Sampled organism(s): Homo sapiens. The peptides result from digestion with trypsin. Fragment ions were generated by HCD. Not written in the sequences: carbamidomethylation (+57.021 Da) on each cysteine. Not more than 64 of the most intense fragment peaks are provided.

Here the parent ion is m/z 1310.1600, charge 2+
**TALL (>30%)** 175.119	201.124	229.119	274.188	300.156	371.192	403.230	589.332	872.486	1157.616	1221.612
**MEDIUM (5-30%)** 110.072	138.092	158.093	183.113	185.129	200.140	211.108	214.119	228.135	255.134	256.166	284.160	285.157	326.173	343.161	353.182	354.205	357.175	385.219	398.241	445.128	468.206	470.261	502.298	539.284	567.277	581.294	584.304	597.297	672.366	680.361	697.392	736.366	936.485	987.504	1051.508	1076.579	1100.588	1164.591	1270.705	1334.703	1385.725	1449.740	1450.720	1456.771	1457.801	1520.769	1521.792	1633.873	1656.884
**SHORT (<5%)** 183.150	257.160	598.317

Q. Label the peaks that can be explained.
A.
158.093	y_1-NH3
175.119	y_1
185.129	int LA
200.140	int NL-CO
201.124	a_2
211.108	b_2-H2O
214.119	int VN
228.135	int NL
229.119	b_2
256.166	int LAA
257.160	y_2-NH3
274.188	y_2
285.157	int AVN
300.156	b_3
343.161	int NLD
353.182	b_4-H2O
357.175	int ADLG
371.192	b_4
385.219	y_3-H2O
398.241	int AVNL
403.230	y_3
470.261	b_5
502.298	y_4
567.277	b_6-NH3
584.304	b_6
589.332	y_5
672.366	y_6-CH4SO
680.361	b_7-NH3
697.392	b_7
736.366	y_6
872.486	y_8-CH4SO
936.485	y_8
1051.508	y_9
1157.616	y_11-CH4SO
1164.591	y_10
1221.612	y_11
1270.705	y_12-CH4SO
1334.703	y_12
1385.725	y_13-CH4SO
1449.740	y_13
1456.771	y_14-CH4SO
1520.769	y_14
1656.884	y_16-CH4SO

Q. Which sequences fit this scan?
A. DLAAVNLDSSLADLGLDSLM(+15.99)SVEVR
Estimated probability: 0.99

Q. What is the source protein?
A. Fatty acid synthase (FASN, P49327), residues 2139 to 2163.

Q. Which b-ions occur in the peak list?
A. b2, b3, b4, b5, b6 and b7.

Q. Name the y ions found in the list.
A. y1, y2, y3, y4, y5, y6, y8, y9, y10, y11, y12, y13 and y14.